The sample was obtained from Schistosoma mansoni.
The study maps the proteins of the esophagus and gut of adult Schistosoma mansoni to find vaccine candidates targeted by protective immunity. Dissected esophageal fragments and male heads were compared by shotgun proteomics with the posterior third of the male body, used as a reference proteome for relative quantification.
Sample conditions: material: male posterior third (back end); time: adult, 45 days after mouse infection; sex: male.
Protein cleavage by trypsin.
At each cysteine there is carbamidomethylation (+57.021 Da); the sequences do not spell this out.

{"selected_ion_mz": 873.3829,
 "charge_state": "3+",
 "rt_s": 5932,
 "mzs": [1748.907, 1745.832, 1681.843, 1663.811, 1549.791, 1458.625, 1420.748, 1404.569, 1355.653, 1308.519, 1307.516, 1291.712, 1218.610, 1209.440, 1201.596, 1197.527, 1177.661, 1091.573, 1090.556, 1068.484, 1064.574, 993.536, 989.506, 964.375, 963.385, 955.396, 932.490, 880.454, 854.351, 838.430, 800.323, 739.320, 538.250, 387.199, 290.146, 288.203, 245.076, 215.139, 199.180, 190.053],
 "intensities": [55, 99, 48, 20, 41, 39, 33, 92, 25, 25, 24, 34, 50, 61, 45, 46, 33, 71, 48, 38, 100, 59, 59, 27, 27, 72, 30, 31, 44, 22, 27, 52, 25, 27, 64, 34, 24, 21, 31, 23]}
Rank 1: TGSGSSDGSDKDDVIELTDSNFDEK (probable)
Modified residues: none | Theoretical neutral mass: 2617.1151 Da | Precursor mass error: +4.5 ppm | Share of listed intensity explained: 26% | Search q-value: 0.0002 | Protein: protein disulfide-isomerase (A0A3Q0KSZ2) | Position in protein: 135-159
Ion assignments: y4 at 538.250; y6 at 739.320; y7 at 854.351; y8 at 955.396; y9 at 1068.484; y10 at 1197.527; b13 at 1209.440; b14 at 1308.519; b15-17 at 1404.569